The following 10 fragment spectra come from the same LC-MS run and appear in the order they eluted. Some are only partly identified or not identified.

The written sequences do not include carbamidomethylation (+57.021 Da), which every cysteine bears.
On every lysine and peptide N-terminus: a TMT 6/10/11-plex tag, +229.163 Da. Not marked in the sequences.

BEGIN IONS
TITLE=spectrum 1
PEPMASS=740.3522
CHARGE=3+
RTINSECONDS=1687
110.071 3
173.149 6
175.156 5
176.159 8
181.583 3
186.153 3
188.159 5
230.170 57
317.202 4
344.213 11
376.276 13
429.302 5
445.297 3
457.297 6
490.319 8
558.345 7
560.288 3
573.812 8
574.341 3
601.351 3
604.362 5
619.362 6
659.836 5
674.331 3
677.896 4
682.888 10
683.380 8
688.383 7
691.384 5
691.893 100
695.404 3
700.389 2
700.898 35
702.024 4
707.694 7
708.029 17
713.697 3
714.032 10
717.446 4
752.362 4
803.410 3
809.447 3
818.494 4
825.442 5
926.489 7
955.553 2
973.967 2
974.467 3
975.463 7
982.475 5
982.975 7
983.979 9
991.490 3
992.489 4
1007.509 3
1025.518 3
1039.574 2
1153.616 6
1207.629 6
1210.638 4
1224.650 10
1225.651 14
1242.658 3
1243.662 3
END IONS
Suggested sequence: SNENKN(deam)GDS(ph)DENK
Posterior probability: 0.85
Calculated mass: 2218.0359 Da
Precursor error: -0.5 ppm
Share of listed intensity explained: 24%
Species: Plasmodium falciparum
Precursor neutral mass: 2218.035 Da
Fragment matches:
- 230.170: cleaved tag
- 317.202: b1
- 376.276: y1
- 490.319: y2
- 560.288: b3
- 573.812: b6++
- 601.351: y3-H2O
- 619.362: y3
- 659.836: b8++
- 674.331: b4
- 707.694: precursor-H3PO4+++
- 803.410: y5-H3PO4
- 975.463: y7-H3PO4

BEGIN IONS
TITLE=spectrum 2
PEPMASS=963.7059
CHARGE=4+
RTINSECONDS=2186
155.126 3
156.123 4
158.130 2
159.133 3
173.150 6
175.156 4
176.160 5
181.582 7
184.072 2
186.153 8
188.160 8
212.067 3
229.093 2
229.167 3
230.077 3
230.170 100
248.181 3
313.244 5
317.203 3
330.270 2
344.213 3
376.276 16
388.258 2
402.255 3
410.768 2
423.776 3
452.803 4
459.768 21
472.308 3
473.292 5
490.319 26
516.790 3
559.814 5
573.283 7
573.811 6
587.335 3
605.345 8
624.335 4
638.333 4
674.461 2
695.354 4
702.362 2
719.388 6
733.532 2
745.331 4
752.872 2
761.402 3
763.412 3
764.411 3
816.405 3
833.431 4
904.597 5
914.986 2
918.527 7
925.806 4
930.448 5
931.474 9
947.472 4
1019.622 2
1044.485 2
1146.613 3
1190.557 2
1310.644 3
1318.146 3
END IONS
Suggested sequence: SKEDNNENN(deam)NDNKNNNDNENNNDNK
Posterior probability: 0.40
Other possibilities: SKEDNNENNNDN(deam)KNNNDNENNNDNK (0.10); SKEDNNENNNDNKNN(deam)NDNENNNDNK (0.10); SKEDNNENNN(deam)DNKNNNDNENNNDNK (0.10)
Precursor neutral mass: 3850.794 Da
Fragment matches for the leading candidate:
- 230.170: cleaved tag
- 317.203: b1
- 376.276: y1
- 402.255: b3++
- 459.768: b4++
- 472.308: y2-H2O
- 473.292: y2-NH3
- 490.319: y2
- 516.790: b5++
- 573.811: b6++
- 587.335: y3-H2O
- 605.345: y3
- 638.333: b7++
- 674.461: b2
- 695.354: b8++
- 702.362: y4-NH3
- 719.388: y4
- 752.872: b9++
- 816.405: y5-NH3
- 833.431: y5
- 918.527: b4
- 930.448: y6-NH3
- 947.472: y6
- 1146.613: b6
- 1190.557: y8

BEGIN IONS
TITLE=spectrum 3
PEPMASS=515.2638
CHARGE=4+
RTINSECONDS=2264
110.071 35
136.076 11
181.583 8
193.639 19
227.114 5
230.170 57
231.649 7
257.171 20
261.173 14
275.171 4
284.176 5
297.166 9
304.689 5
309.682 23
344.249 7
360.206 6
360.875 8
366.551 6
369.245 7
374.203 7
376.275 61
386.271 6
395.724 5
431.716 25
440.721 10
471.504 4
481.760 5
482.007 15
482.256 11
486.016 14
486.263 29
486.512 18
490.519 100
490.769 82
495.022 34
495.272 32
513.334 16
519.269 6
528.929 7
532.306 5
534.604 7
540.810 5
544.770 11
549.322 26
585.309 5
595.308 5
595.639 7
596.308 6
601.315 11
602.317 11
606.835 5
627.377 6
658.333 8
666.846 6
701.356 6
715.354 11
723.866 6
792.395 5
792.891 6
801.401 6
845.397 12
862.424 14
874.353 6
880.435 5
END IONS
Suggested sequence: RYS(ph)EDSRINNHK isolated at M+1
Posterior probability: 0.80
Precursor neutral mass: 2057.026 Da (M+1 peak)
Fragment matches:
- 110.071: imm(H)
- 136.076: imm(Y)
- 193.639: b1++
- 230.170: cleaved tag
- 257.171: y2++
- 275.171: b2++
- 309.682: b3-H3PO4++
- 366.551: y7+++
- 374.203: b4-H3PO4++
- 376.275: y1
- 386.271: b1
- 431.716: b5-H3PO4++
- 490.519: precursor-H3PO4++++
- 490.769: precursor-H3PO4++++ M+1
- 513.334: y2
- 532.306: b2-NH3
- 540.810: y7-NH3++
- 549.322: y7++
- 606.835: y8++
- 627.377: y3
- 666.846: b9-H3PO4++
- 723.866: b10-H3PO4++
- 792.395: b11-H3PO4++
- 792.891: b11-H3PO4++ M+1
- 862.424: b5-H3PO4

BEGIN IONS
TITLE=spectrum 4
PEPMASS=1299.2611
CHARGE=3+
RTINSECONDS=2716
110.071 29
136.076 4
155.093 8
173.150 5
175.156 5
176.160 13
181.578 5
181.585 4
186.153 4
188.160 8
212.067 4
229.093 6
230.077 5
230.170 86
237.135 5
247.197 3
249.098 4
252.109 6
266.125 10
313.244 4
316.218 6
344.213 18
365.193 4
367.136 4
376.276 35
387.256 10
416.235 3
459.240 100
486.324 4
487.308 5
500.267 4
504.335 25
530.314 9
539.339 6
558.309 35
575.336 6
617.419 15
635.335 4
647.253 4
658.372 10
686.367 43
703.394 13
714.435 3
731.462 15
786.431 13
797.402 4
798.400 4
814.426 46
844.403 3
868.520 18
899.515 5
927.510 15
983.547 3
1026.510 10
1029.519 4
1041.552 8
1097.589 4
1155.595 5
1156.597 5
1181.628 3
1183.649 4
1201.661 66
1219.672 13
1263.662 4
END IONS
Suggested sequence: NDVQQINNS(ph)QNNNDNYVHQM(ox)TNDHNIQK isolated at M+2
Posterior probability: 0.60
Other possibilities: NDVQQINNSQNNNDNYVHQM(ox)T(ph)NDHNIQK isolated at M+2 (0.20); NDVQQINNSQNNNDNY(ph)VHQM(ox)TNDHNIQK isolated at M+2 (0.15)
Species: Plasmodium falciparum
Precursor neutral mass: 3894.761 Da (M+2 peak)
Fragment matches for the leading candidate:
- 110.071: imm(H)
- 136.076: imm(Y)
- 229.093: int(NN)
- 230.077: int(ND)
- 230.170: cleaved tag
- 237.135: int(VH)
- 252.109: int(HN)
- 266.125: int(HQ)
- 316.218: a1
- 344.213: b1
- 365.193: int(VHQ)
- 367.136: int(NDH)
- 376.276: y1
- 459.240: b2
- 486.324: y2-H2O
- 487.308: y2-NH3
- 504.335: y2
- 530.314: a3
- 558.309: b3
- 617.419: y3
- 658.372: a4
- 686.367: b4
- 714.435: y4-NH3
- 731.462: y4
- 786.431: a5
- 797.402: b5-NH3
- 798.400: b5-NH3 M+1
- 814.426: b5
- 868.520: y5
- 899.515: a6
- 927.510: b6
- 983.547: y6
- 1041.552: b7
- 1097.589: y7
- 1155.595: b8
- 1156.597: b8 M+1

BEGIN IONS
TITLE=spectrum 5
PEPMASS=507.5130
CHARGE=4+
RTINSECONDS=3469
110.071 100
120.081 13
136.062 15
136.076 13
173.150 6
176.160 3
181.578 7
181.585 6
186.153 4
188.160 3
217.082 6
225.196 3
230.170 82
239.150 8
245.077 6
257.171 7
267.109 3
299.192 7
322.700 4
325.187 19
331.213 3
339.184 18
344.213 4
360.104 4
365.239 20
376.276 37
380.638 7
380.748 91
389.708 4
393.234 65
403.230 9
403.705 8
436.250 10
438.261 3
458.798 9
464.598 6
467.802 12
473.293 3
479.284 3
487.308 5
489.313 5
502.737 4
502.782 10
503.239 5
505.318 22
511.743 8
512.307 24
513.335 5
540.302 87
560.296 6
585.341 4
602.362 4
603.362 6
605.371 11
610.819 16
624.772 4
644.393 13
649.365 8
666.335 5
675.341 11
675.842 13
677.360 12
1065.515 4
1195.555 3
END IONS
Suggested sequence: YFHETDEDVREK isolated at M+1
Posterior probability: 0.99
Calculated mass: 2025.0209 Da
Share of listed intensity explained: 79%
Species: Plasmodium falciparum
Precursor neutral mass: 2026.023 Da (M+1 peak)
Fragment matches:
- 110.071: imm(H)
- 120.081: imm(F)
- 136.076: imm(Y)
- 217.082: int(TD)
- 230.170: cleaved tag
- 245.077: int(DE)
- 267.109: int(HE)
- 322.700: y3-NH3++
- 331.213: y3++
- 339.184: b3++
- 360.104: int(DED)
- 365.239: a1
- 376.276: y1
- 380.748: y4++
- 393.234: b1
- 403.705: b4++
- 438.261: y5++
- 487.308: y2-H2O
- 502.737: b6-H2O++
- 502.782: y6++
- 503.239: b6-H2O++ M+1
- 505.318: y2
- 511.743: b6++
- 512.307: a2
- 540.302: b2
- 560.296: y7++
- 610.819: y8++
- 624.772: b8-H2O++
- 644.393: y3-NH3
- 649.365: a3
- 666.335: y9-H2O++
- 675.341: y9++
- 675.842: y9++ M+1
- 677.360: b3

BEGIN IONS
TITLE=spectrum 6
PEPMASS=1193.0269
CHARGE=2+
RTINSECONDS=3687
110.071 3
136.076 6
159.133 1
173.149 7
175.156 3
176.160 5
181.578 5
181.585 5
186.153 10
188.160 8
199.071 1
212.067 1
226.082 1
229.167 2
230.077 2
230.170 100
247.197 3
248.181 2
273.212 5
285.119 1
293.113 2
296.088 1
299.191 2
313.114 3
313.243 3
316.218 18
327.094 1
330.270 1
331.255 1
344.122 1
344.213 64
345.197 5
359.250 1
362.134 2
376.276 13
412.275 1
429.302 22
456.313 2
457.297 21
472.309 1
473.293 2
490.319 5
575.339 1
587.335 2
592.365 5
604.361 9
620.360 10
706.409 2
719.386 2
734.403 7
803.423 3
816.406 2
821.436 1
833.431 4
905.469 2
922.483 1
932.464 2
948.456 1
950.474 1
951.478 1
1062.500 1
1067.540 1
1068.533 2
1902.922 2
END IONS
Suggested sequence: NIYNSEY(ph)ENDNDNNK isolated at M+1
Posterior probability: 0.98
Calculated mass: 2383.0371 Da
Share of listed intensity explained: 76%
Species: Plasmodium falciparum
Precursor neutral mass: 2384.039 Da (M+1 peak)
Fragment matches:
- 136.076: imm(Y)
- 230.077: int(ND)
- 230.170: cleaved tag
- 316.218: a1
- 344.122: int(NDN)
- 344.213: b1
- 359.250: y1-NH3
- 376.276: y1
- 429.302: a2
- 457.297: b2
- 472.309: y2-H2O
- 473.293: y2-NH3
- 490.319: y2
- 587.335: y3-NH3
- 592.365: a3
- 604.361: y3
- 620.360: b3
- 706.409: a4
- 719.386: y4
- 734.403: b4
- 803.423: b5-H2O
- 816.406: y5-NH3
- 821.436: b5
- 833.431: y5
- 922.483: a6
- 932.464: b6-H2O
- 948.456: y6
- 950.474: b6
- 951.478: b6 M+1
- 1062.500: y7

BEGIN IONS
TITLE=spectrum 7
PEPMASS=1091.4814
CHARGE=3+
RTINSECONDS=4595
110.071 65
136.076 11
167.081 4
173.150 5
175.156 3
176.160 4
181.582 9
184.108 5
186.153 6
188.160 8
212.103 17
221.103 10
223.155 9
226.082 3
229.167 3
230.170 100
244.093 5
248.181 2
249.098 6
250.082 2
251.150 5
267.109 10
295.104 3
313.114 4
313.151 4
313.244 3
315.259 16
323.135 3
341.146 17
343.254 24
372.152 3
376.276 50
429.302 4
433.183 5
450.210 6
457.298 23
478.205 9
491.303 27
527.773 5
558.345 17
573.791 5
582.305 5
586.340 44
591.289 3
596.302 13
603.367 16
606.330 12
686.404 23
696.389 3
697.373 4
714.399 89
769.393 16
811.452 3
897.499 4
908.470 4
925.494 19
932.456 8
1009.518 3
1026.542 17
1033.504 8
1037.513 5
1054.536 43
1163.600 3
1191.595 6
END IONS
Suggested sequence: INEQPNEHIY(ph)SNTCNDTYYDDK isolated at M+1
Posterior probability: 0.55
Other possibilities: INEQPNEHIYS(ph)NTCNDTYYDDK isolated at M+1 (0.25); INEQPNEHIYSNT(ph)CNDTYYDDK isolated at M+1 (0.20)
Species: Plasmodium falciparum
Precursor neutral mass: 3271.422 Da (M+1 peak)
Fragment matches for the leading candidate:
- 110.071: imm(H)
- 136.076: imm(Y)
- 184.108: int(PN-CO)
- 212.103: int(PN)
- 223.155: int(HI-CO)
- 226.082: int(NE-H2O)
- 230.170: cleaved tag
- 244.093: int(NE)
- 249.098: int(EH-H2O)
- 251.150: int(HI)
- 267.109: int(EH)
- 315.259: a1
- 323.135: int(PNE-H2O)
- 341.146: int(PNE)
- 343.254: b1
- 372.152: int(NEQ)
- 376.276: y1
- 429.302: a2
- 457.298: b2
- 478.205: int(PNEH)
- 491.303: y2
- 558.345: a3
- 586.340: b3
- 591.289: int(PNEHI)
- 596.302: b8++
- 606.330: y3
- 686.404: a4
- 696.389: b4-H2O
- 697.373: b4-NH3
- 714.399: b4
- 769.393: y4
- 811.452: b5
- 897.499: a6
- 908.470: b6-NH3
- 925.494: b6
- 932.456: y5
- 1026.542: a7
- 1033.504: y6
- 1037.513: b7-NH3
- 1054.536: b7
- 1163.600: a8
- 1191.595: b8

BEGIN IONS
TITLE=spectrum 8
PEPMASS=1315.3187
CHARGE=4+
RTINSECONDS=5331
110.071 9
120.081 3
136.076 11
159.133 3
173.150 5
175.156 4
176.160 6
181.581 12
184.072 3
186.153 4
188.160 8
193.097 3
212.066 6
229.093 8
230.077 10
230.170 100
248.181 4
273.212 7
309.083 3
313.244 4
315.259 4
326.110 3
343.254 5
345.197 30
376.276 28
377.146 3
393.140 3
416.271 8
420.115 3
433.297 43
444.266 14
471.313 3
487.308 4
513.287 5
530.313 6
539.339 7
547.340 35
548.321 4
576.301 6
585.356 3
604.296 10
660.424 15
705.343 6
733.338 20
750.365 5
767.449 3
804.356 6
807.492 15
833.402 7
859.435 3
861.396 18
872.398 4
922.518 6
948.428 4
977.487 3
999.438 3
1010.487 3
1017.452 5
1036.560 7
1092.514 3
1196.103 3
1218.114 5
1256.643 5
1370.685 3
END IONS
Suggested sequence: DVCEQSS(ph)M(ox)HEKEENELNDNNVNDENNNMNGYNDFINGK isolated at M+1
Posterior probability: 0.10
Other possibilities: DVCEQSS(ph)MHEKEENELNDNNVNDENNNM(ox)N(deam)GYNDFINGK (0.10); DVCEQSS(ph)MHEKEEN(deam)ELNDNNVNDENNNM(ox)NGYNDFINGK (0.10); DVCEQSS(ph)MHEKEENELN(deam)DNNVNDENNNM(ox)NGYNDFINGK (0.10)
Precursor neutral mass: 5257.246 Da (M+1 peak)
Fragment matches for the leading candidate:
- 110.071: imm(H)
- 120.081: imm(F)
- 136.076: imm(Y)
- 229.093: int(NN)
- 230.077: int(ND)
- 230.170: cleaved tag
- 345.197: b1
- 376.276: y1
- 377.146: int(NDF)
- 393.140: int(YND)
- 416.271: a2
- 433.297: y2
- 444.266: b2
- 487.308: int(EK)
- 530.313: y3-NH3
- 547.340: y3
- 576.301: a3
- 604.296: b3
- 660.424: y4
- 705.343: a4
- 733.338: b4
- 807.492: y5
- 833.402: a5
- 861.396: b5
- 922.518: y6
- 948.428: b6
- 1017.452: b7-H3PO4
- 1036.560: y7
- 1256.643: y9
- 1370.685: y10

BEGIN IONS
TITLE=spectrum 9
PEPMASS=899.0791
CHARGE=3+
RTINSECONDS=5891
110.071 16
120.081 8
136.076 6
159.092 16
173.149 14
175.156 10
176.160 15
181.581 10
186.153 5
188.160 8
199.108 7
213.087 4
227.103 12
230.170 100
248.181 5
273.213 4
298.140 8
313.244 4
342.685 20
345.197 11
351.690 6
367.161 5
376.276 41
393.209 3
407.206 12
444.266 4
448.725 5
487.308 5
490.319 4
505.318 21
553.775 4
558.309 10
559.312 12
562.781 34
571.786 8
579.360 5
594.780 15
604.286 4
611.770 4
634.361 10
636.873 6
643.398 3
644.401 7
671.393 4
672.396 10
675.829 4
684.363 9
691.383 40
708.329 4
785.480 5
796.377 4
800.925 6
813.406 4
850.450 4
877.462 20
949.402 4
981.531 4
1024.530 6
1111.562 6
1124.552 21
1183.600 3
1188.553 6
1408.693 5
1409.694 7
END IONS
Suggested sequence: S(ph)RNDEM(ox)LDPEASFWGEEK isolated at M+1
Posterior probability: 0.99
Calculated mass: 2693.2086 Da
Share of listed intensity explained: 52%
Species: Plasmodium falciparum
Precursor neutral mass: 2694.215 Da (M+1 peak)
Fragment matches:
- 120.081: imm(F)
- 159.092: imm(W)
- 230.170: cleaved tag
- 298.140: int(PEA)
- 342.685: b4-H3PO4++
- 376.276: y1
- 407.206: b5-H3PO4++
- 487.308: y2-H2O
- 505.318: y2
- 594.780: b8-H3PO4++
- 634.361: y3
- 684.363: b4-H3PO4
- 691.383: y4
- 813.406: b5-H3PO4
- 877.462: y5
- 1024.530: y6
- 1111.562: y7
- 1188.553: b8-H3PO4
- 1408.693: y10
- 1409.694: y10 M+1

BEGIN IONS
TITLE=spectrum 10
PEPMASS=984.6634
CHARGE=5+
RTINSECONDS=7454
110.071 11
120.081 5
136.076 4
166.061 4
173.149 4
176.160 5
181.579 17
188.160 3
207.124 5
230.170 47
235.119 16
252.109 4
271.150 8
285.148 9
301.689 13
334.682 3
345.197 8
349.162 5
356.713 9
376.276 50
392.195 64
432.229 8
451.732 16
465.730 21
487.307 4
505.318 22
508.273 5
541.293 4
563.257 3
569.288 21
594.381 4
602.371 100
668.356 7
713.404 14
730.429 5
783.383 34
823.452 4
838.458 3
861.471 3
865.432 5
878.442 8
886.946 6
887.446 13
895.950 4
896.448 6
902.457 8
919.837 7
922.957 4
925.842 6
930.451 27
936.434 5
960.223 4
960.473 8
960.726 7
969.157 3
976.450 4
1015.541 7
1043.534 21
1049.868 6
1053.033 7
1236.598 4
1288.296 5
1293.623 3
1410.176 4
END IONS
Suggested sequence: DSHVDFIPHNVDANLDKRDEQIEYIS(ph)ES(ph)GDMQPEK isolated at M+1
Posterior probability: 0.40
Other possibilities: DSHVDFIPHNVDANLDKRDEQIEY(ph)ISES(ph)GDMQPEK isolated at M+1 (0.25); DSHVDFIPHNVDANLDKRDEQIEY(ph)IS(ph)ESGDMQPEK isolated at M+1 (0.20)
Species: Plasmodium falciparum
Precursor neutral mass: 4918.281 Da (M+1 peak)
Fragment matches for the leading candidate:
- 110.071: imm(H)
- 120.081: imm(F)
- 136.076: imm(Y)
- 207.124: int(PH-CO)
- 230.170: cleaved tag
- 235.119: int(PH)
- 252.109: int(HN)
- 285.148: b3++
- 301.689: y3++
- 334.682: b4++
- 345.197: b1
- 349.162: int(PHN)
- 356.713: y4-H2O++
- 376.276: y1
- 392.195: b5++
- 432.229: b2
- 465.730: b6++
- 487.307: y2-H2O
- 505.318: y2
- 541.293: a3
- 563.257: int(PHNVD)
- 569.288: b3
- 602.371: y3
- 668.356: b4
- 713.404: y4-NH3
- 730.429: y4
- 783.383: b5
- 861.471: y5
- 902.457: a6
- 930.451: b6
- 1015.541: a7
- 1043.534: b7

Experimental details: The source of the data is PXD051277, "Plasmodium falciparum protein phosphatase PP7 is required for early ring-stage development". Sampled organism(s): Plasmodium falciparum 3D7. Experimental condition: strain: 3D7 DiCre PP7-HA:loxP; material: schizonts (saponin-lysed parasite pellet); medium: RPMI 1640 with Albumax II in human erythrocytes; extract: SMOAC phosphopeptide enrichment, basic reversed-phase fractionation; tmt channels: vehicle (DMSO) vs rapamycin-induced PP7 disruption, 5 each; fraction: fraction 4. The protease used was trypsin. MS instrument: Orbitrap Eclipse | fragmentation: HCD.